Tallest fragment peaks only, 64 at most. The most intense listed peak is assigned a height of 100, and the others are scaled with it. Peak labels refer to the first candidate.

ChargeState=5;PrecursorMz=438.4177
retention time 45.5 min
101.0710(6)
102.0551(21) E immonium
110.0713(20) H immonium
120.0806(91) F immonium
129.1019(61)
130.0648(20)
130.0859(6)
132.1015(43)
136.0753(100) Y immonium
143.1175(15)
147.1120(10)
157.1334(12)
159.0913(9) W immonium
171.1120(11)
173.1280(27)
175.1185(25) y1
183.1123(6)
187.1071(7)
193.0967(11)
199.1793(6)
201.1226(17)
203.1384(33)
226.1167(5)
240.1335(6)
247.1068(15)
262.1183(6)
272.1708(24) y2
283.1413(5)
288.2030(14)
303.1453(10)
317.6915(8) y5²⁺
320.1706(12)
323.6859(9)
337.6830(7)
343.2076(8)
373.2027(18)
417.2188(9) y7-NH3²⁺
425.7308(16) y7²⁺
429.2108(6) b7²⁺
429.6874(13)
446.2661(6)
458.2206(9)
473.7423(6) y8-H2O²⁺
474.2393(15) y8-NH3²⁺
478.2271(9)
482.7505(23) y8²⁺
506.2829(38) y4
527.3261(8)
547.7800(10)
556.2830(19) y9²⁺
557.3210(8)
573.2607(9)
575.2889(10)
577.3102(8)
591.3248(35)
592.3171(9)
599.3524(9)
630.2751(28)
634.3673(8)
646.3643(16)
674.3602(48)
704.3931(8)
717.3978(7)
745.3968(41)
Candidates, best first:
* LKNWEEGGYFNTDKPHPR, highly likely, 90%
Molecular formula: C99H142N28O29; Theoretical neutral mass: 2187.0498 Da; Matched intensity: 38%; Source protein: Fatty acid CoA ligase Acsl3 (ACSL3, O95573); Organism: Homo sapiens; Measured neutral mass: 2187.052 Da; Residues the ladder does not order: L1-G7, G8-Y9, T12-D13, P15-H16

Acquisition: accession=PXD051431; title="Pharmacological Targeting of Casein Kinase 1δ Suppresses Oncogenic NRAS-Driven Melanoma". Sample origin: Homo sapiens. The sample: material: cells; treatment: bait: FLAG-S-USP46; extract: tandem affinity purification (anti-FLAG then S-protein). Digestion was done with trypsin. Mass spectrometer Q Exactive, fragmentation HCD.